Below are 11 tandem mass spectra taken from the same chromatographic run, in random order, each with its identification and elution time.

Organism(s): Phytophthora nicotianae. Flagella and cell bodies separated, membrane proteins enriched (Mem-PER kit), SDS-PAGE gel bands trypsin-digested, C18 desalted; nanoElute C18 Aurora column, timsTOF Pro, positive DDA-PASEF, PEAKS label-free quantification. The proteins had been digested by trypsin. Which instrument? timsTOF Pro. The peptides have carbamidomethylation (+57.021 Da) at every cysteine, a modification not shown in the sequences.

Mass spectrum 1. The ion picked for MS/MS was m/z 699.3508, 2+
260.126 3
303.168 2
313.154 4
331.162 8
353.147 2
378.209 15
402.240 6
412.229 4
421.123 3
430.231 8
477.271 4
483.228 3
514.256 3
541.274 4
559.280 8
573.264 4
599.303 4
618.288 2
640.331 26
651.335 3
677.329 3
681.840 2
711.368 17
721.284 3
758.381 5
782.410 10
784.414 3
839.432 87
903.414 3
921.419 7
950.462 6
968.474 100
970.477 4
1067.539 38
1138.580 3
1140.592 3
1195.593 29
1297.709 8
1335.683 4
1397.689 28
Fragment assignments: 477.271 y5, 640.331 y6, 711.368 y7, 782.410 y8, 839.432 y9, 968.474 y10, 1067.539 y11, 1138.580 y12, 1195.593 y13, 260.126 b3, 331.162 b4, 430.231 b5, 559.280 b6, 758.381 b9, 921.419 b10, 950.462 y10-18, 313.154 b4-18, 412.229 b5-18, 541.274 b6-18, 903.414 b10-18, 303.168 a4, 402.240 a5, 1397.689 parent
Plausible peptides:
#1 TTGAVEGAAYVSSGK (99%)
Eluted at 13.0 min

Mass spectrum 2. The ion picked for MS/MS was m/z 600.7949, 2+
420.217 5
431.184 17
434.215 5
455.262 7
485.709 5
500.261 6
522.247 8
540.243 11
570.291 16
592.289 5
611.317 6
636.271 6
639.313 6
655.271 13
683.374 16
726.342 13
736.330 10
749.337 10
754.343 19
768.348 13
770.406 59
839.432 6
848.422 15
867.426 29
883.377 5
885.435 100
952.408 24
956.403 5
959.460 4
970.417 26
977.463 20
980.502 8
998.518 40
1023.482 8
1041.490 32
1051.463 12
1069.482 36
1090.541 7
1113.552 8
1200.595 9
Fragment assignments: 455.262 y4, 570.291 y5, 683.374 y6, 770.406 y7, 885.435 y8, 998.518 y9, 1113.552 y10, 431.184 b4, 883.377 b8, 970.417 b9, 485.709 b9^2, 1069.482 b10, 867.426 y8-18, 434.215 y8-18^2, 980.502 y9-18, 952.408 b9-18, 1051.463 b10-18, 1041.490 a10
Plausible peptides:
#1 SDLDSLDHSVL (99%)
Eluted at 30.4 min

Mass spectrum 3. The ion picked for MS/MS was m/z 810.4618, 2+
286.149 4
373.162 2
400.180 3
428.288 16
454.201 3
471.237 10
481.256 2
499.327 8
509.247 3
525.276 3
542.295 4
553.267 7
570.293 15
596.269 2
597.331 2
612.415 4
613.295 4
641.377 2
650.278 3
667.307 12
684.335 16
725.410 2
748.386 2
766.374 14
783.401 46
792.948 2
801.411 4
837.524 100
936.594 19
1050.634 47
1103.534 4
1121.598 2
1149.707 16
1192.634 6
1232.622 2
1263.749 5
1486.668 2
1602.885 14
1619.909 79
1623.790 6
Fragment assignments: 428.288 y4, 499.327 y5, 612.415 y6, 837.524 y8, 936.594 y9, 1050.634 y10, 1149.707 y11, 1263.749 y12, 725.410 y14^2, 570.293 b6, 684.335 b7, 783.401 b8, 1121.598 b11, 1192.634 b12, 454.201 b5-17, 553.267 b6-17, 667.307 b7-17, 766.374 b8-17, 542.295 a6
Plausible peptides:
#1 VADANVNVPQIAPLAK (99%)
Eluted at 29.7 min

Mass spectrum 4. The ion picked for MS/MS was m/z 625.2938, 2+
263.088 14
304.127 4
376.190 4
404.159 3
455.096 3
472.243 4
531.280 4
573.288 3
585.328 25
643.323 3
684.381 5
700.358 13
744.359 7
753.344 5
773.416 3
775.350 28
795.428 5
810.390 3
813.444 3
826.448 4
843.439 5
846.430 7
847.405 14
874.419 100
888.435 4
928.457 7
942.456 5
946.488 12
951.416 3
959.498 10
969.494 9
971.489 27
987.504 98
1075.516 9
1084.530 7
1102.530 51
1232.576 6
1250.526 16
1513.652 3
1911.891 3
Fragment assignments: 263.088 y2, 847.405 y7, 1075.516 y9, 531.280 b5, 775.350 b7, 874.419 b8, 987.504 b9, 1102.530 b10, 969.494 b9-18, 1084.530 b10-18, 472.243 VKED internal
Plausible peptides:
#1 SSEVKEDVIDE (99%)
Eluted at 14.7 min

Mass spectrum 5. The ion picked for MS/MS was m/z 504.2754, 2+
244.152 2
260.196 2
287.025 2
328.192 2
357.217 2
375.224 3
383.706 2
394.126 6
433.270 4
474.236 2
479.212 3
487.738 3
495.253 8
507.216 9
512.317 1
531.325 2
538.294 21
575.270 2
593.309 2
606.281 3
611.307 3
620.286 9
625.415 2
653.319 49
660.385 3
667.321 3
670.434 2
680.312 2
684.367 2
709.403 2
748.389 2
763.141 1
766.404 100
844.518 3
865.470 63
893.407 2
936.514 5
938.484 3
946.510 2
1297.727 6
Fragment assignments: 260.196 y2, 375.224 y3, 538.294 y4, 653.319 y5, 766.404 y6, 383.706 y6^2, 865.470 y7, 936.514 y8, 357.217 y3-18, 748.389 y6-18, 328.192 VLD internal, 394.126 DYD internal, 507.216 LDYD internal
Plausible peptides:
#1 AAVLDYDLK (99%)
Eluted at 23.9 min

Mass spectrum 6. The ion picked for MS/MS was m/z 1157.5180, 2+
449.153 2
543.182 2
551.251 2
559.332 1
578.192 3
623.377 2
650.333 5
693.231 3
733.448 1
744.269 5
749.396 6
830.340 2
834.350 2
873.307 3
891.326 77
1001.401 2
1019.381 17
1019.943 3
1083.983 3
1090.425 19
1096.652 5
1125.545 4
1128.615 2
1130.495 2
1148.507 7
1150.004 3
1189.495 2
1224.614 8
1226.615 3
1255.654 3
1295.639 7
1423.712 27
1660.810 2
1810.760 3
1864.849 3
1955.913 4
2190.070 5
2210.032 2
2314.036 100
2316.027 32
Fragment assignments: 449.153 y4, 578.192 y5, 693.231 y6, 891.326 y8, 1019.381 y9, 1090.425 y10, 1189.495 y11, 1864.849 y17, 551.251 b5, 650.333 b6, 749.396 b7, 1125.545 b10, 1224.614 b11, 1295.639 b12, 1423.712 b13, 1083.983 b20^2, 873.307 y8-18, 1148.507 parent-18^2, 2314.036 parent
Plausible peptides:
#1 HPQSTVVDNFVAQPTDEGDEE (99%)
Eluted at 26.9 min

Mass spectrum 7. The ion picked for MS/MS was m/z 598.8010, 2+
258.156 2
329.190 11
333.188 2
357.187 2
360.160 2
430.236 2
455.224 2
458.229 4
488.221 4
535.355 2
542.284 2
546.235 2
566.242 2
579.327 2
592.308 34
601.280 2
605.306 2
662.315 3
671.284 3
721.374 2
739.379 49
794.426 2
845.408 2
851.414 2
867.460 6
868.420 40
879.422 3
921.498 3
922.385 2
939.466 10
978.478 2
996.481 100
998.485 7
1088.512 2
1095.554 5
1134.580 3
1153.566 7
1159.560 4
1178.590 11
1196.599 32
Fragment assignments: 333.188 y3, 592.308 y6, 739.379 y7, 868.420 y8, 939.466 y9, 996.481 y10, 1095.554 y11, 329.190 b4, 458.229 b5, 605.306 b6, 662.315 b7, 721.374 y7-18, 978.478 y10-18, 430.236 a5, 1196.599 parent
Plausible peptides:
#1 TVGAEFGTTTGR (99%)
Eluted at 13.5 min

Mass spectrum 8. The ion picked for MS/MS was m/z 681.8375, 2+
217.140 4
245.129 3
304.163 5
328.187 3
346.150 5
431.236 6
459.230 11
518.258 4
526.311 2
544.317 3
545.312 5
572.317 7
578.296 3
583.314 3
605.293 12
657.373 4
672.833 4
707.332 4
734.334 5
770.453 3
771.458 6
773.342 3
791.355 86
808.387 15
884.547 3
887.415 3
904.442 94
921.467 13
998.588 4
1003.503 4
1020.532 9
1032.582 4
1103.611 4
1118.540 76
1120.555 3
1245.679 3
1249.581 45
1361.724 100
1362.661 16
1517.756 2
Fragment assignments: 304.163 y2, 518.258 y4, 605.293 y5, 734.334 y6, 791.355 y7, 904.442 y8, 1003.503 y9, 1118.540 y10, 1249.581 y11, 459.230 b4, 572.317 b5, 773.342 y7-18, 887.415 y8-17, 217.140 a2, 431.236 a4, 544.317 a5, 672.833 parent-18^2, 1362.661 parent, 328.187 N(+0.98)VI internal
Plausible peptides:
#1 IMN(+0.98)VIGESVDER (99%)
Eluted at 24.7 min

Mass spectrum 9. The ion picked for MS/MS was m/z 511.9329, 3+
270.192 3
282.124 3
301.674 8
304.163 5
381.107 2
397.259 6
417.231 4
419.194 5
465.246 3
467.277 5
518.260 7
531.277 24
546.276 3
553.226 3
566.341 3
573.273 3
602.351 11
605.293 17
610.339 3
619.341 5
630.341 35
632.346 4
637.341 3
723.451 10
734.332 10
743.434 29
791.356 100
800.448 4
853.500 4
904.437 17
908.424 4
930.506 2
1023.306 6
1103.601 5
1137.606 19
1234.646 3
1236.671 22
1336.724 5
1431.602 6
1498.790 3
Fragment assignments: 304.163 y2, 419.194 y3, 518.260 y4, 605.293 y5, 734.332 y6, 791.356 y7, 904.437 y8, 270.192 b2, 417.231 b3, 531.277 b4, 630.341 b5, 743.434 b6, 800.448 b7, 465.246 b8^2, 467.277 b4-64, 566.341 b5-64, 602.351 a5
Plausible peptides:
#1 RIM(+15.99)NVIGESVDER (99%)
Eluted at 14.8 min

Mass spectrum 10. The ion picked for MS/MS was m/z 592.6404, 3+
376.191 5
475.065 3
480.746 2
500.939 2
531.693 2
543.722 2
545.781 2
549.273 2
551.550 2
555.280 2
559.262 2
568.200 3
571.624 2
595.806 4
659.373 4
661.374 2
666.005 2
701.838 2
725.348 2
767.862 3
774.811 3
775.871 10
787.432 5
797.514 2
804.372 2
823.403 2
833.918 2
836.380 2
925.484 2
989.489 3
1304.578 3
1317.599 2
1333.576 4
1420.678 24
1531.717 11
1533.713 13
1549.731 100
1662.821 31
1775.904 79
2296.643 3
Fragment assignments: 659.373 y6, 787.432 y7, 595.806 y10^2, 1420.678 y12, 1549.731 y13, 1662.821 y14, 559.262 b9^2, 1317.599 b11, 701.838 y12-18^2, 1531.717 y13-18, 823.403 y14-17^2, 1775.904 parent
Plausible peptides:
#1 LIETQ(+0.98)HEHQAEQLAK (95%)
Eluted at 5.4 min

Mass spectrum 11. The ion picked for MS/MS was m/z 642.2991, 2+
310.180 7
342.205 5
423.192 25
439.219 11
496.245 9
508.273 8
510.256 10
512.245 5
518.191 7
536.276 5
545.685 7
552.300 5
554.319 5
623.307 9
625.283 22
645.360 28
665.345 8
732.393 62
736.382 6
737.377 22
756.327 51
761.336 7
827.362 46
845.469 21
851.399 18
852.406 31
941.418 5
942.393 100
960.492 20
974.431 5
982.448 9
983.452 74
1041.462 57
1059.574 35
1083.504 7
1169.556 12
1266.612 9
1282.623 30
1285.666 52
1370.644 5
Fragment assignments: 310.180 y2, 496.245 y4, 625.283 y5, 756.327 y6, 827.362 y7, 942.393 y8, 1041.462 y9, 342.205 b3, 974.431 b9, 439.219 b4-18, 510.256 b5-18
Plausible peptides:
#1 ELVDAMEAN(+0.98)YK (98%)
Eluted at 24.7 min